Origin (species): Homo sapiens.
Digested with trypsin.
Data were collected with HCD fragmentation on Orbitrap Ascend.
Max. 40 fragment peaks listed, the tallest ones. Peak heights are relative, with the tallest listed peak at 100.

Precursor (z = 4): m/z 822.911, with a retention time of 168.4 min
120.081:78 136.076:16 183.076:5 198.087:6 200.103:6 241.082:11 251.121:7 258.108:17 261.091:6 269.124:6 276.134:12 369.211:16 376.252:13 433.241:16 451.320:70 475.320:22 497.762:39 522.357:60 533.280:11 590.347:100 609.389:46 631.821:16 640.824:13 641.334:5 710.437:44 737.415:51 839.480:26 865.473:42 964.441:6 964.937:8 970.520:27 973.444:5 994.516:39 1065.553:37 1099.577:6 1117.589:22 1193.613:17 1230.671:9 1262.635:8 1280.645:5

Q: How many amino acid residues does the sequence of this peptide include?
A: 24 residues long.

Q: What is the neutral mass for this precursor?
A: Neutral mass = 4 × (m/z − 1.00728) = 3287.615 Da.

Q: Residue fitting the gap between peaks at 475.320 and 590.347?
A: The gap comes to 115.027. The residue that fits is aspartate (D), residue mass 115.027.

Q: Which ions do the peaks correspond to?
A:
451.320 → y(1) +K[+304.2071]
522.357 → y(2) +A
609.389 → y(3) +S
710.437 → y(4) +T
839.480 → y(5) +E
970.520 → y(6) +M
1117.589 → y(7) +F
1230.671 → y(8) +L
376.252 → b(1) +[+304.2071]-A
475.320 → b(2) +V
590.347 → b(3) +D
737.415 → b(4) +F
865.473 → b(5) +Q
994.516 → b(6) +E
1065.553 → b(7) +A
1193.613 → b(8) +Q
1280.645 → b(9) +S
1099.577 → y(7)-H2O
1262.635 → b(9)-H2O
200.103 → internal AQ
258.108 → internal QE
261.091 → internal ME
276.134 → internal FQ
120.081 → imm(F)
136.076 → imm(Y)

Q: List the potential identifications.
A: [+304.2071]-AVDFQEAQSYADDNSLLFMETSAK[+304.2071], probability 0.99

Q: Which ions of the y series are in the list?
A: y1, y2, y3, y4, y5, y6, y7 and y8.

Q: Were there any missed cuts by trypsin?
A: Zero.